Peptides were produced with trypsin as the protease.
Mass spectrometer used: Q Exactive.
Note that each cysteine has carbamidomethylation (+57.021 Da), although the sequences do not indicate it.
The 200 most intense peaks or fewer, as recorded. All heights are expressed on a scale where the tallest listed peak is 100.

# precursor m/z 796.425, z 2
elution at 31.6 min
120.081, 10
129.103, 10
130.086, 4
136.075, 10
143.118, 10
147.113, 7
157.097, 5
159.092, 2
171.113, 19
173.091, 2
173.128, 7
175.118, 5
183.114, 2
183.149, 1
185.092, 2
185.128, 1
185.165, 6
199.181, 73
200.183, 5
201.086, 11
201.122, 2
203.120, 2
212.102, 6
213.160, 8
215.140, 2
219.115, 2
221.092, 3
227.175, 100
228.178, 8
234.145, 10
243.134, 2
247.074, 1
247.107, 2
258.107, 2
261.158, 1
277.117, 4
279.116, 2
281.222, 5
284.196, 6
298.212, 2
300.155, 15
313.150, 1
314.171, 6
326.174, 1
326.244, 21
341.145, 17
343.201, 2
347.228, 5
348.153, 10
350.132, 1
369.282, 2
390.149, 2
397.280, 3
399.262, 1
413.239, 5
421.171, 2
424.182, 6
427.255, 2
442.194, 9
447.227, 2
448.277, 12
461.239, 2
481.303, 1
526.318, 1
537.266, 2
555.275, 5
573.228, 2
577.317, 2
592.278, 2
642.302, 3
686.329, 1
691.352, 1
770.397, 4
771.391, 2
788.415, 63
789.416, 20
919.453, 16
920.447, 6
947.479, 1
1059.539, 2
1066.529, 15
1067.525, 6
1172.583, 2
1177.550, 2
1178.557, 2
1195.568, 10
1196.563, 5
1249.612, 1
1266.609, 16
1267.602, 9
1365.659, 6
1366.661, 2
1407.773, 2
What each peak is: 147.113 (y1), 234.145 (y2), 347.228 (y3), 448.277 (y4), 577.317 (y5), 691.352 (y6), 788.415 (y7), 919.453 (y8), 1066.529 (y9), 1195.568 (y10), 1266.609 (y11), 1365.659 (y12), 227.175 (b2), 326.244 (b3), 397.280 (b4), 526.318 (b5), 129.103 (y1-H2O), 130.086 (y1-NH3), 770.397 (y7-H2O), 771.391 (y7-NH3), 1177.550 (y10-H2O), 199.181 (a2), 143.118 (int. VA-CO), 171.113 (int. VA), 173.091 (int. AE-CO), 173.128 (int. LS-CO), 183.114 (int. LS-H2O), 185.165 (int. LV-CO), 201.086 (int. AE), 201.122 (int. LS), 212.102 (int. PN), 213.160 (int. LV), 215.140 (int. TL), 277.117 (int. EF), 279.116 (int. FM), 284.196 (int. LVA), 300.155 (int. VAE), 341.145 (int. PNE), 348.153 (int. AEF), 413.239 (int. LVAE), 442.194 (int. PNET), 447.227 (int. VAEF), 555.275 (int. PNETL), 120.081 (imm(F)), 200.183 (a2 13C), 228.178 (b2 13C), 789.416 (y7 13C), 1067.525 (y9 13C), 1178.557 (y10-H2O 13C), 1196.563 (y10 13C), 1267.602 (y11 13C), 1366.661 (y12 13C)
Possible sequences:
1. LLVAEFMPNETLSK [very strong]
PTMs: none | Formula: C72H118N16O22S | Share of listed intensity explained: 86% | Bond coverage: 12 of 13 | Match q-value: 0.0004 | Precursor neutral mass: 1590.835 Da | Order not fixed by the main ion series: none